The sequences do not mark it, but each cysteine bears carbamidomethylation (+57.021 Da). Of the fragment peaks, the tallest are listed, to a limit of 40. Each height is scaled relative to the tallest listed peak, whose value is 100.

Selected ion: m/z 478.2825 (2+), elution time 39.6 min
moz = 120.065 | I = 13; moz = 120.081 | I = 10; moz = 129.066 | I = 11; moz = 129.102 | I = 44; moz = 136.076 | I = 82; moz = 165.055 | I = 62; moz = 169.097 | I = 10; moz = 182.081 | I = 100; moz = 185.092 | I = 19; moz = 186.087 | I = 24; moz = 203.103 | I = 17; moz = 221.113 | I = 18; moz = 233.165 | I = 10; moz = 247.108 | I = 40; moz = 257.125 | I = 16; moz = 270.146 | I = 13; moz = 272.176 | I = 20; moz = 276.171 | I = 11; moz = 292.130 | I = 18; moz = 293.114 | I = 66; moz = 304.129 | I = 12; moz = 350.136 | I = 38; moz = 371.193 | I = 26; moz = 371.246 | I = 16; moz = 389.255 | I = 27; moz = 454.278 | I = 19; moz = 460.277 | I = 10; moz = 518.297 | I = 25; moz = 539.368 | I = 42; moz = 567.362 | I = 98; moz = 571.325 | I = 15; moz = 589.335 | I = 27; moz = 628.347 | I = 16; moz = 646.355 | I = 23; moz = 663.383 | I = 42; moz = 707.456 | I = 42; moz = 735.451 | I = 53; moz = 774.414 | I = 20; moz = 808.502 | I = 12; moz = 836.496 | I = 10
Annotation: 120.065 is y_1 +T; 221.113 is y_2 +T; 454.278 is b_4; 567.362 is b_5 +L; 735.451 is b_7 +PA; 836.496 is b_8 +T; 203.103 is y_2-H2O; 371.193 is y_4-H2O; 539.368 is a_5; 707.456 is a_7; 808.502 is a_8; 270.146 is internal-PAT
Ranked matches:
#1 SRPLLPATT - confident, 99%
PTMs: none; Molecular formula: C42H74N12O13; Calculated mass: 954.5498 Da; Mass error: +0.6 ppm; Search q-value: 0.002; Taxon: Homo sapiens; Measured neutral mass: 954.550 Da; Residues whose order the peaks leave open: S1-L4, P6-A7

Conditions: The sample derives from Homo sapiens. Enzymatic digestion was performed using chymotrypsin. Spectra were recorded on Orbitrap Eclipse using HCD fragmentation.